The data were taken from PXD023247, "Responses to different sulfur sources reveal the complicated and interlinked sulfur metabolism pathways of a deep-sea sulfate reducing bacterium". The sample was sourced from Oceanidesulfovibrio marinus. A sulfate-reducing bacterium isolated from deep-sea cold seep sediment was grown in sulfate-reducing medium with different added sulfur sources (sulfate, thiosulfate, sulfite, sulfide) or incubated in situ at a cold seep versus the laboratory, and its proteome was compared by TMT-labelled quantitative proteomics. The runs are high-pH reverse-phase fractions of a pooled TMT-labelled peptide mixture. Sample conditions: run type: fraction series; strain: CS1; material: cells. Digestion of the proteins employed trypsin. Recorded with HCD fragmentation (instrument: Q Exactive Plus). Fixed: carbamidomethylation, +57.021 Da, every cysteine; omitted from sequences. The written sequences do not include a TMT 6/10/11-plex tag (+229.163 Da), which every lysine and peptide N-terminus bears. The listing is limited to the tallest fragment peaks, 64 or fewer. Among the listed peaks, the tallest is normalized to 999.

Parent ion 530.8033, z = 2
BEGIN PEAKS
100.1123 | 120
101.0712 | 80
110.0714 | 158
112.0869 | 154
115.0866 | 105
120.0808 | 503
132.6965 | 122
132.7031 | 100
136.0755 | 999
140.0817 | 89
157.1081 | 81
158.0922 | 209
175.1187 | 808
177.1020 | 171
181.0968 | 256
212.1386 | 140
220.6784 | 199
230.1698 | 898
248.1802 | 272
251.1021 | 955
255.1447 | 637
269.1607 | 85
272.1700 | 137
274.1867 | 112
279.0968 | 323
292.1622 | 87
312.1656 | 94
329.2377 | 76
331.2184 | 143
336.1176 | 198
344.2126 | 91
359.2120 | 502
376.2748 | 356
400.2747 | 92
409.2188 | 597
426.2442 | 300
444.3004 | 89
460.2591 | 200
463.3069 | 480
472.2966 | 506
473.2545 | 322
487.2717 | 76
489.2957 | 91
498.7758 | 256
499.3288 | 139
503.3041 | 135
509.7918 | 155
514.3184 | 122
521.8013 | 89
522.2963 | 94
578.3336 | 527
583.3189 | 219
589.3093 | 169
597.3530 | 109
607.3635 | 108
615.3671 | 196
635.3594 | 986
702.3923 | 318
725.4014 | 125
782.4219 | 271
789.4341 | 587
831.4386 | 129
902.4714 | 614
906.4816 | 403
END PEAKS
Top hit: EIYPGPR
Reliability: secure, 99%
Mods: only the fixed ones
Molecular formula: C46[13C]4H78N11[15N]O13
Theoretical neutral mass: 1059.5916 Da
Error: +0.4 ppm
Explained intensity: 47%
Bonds covered: 5 of 6
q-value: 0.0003
Source protein: Histidinol-phosphatase (DQK91_00845, A0A6P1ZL30)
Location: 233-239
Protein's organism: Oceanidesulfovibrio marinus
Residues the ladder does not order: P4-G5
Explained peaks: 112.0869 = immonium R-NH3 | 136.0755 = immonium Y | 157.1081 = y1-H2O | 158.0922 = y1-NH3 | 175.1187 = y1 | 230.1698 = intact tag | 255.1447 = y2-NH3 | 272.1700 = y2 | 312.1656 = y3-NH3 | 331.2184 = a1 | 359.2120 = b1 | 409.2188 = y4-NH3 | 426.2442 = y4 | 444.3004 = a2 | 472.2966 = b2 | 521.8013 = prec-H2O 2+ | 589.3093 = y5 | 607.3635 = a3 | 635.3594 = b3 | 702.3923 = y6 | 789.4341 = b5